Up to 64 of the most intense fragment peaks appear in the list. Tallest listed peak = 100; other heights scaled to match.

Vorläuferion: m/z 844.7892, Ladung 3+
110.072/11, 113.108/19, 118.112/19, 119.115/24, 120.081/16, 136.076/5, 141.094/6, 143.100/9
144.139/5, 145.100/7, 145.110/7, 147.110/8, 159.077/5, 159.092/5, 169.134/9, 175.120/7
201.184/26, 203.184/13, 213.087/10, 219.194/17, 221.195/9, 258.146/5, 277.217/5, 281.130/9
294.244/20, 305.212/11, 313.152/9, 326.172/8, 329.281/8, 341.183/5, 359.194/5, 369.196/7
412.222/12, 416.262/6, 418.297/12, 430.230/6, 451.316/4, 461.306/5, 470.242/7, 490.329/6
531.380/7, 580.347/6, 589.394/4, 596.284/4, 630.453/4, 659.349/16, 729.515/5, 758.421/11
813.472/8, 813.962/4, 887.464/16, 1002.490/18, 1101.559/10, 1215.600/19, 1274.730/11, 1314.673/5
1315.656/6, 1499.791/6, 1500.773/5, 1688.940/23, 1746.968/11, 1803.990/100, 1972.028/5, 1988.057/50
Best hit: unidentified

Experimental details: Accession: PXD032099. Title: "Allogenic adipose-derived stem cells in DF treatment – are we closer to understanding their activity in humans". Organism: Homo sapiens. Recorded for this sample: material: wound scraping; clinical group: neuropathic diabetic foot ulcer. Digest: trypsin. Instrument | Q Exactive. Note that fragments of known charge are reported as if singly charged.